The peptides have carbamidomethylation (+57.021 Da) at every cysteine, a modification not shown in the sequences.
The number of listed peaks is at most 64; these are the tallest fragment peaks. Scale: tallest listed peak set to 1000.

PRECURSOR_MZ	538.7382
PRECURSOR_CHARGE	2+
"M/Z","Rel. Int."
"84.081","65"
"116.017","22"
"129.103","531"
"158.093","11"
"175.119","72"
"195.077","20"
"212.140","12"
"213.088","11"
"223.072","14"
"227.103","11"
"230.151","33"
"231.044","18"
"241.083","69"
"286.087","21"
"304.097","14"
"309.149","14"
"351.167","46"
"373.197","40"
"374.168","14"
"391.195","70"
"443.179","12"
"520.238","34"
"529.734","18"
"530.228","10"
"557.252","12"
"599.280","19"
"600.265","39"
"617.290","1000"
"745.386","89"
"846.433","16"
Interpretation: not identified

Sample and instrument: Sample source (organism): Borreliella burgdorferi. Experimental condition: run type: fraction series; strain: B31-5A4; extract: total proteome, high pH reversed-phase fractionation; fraction: fraction 4.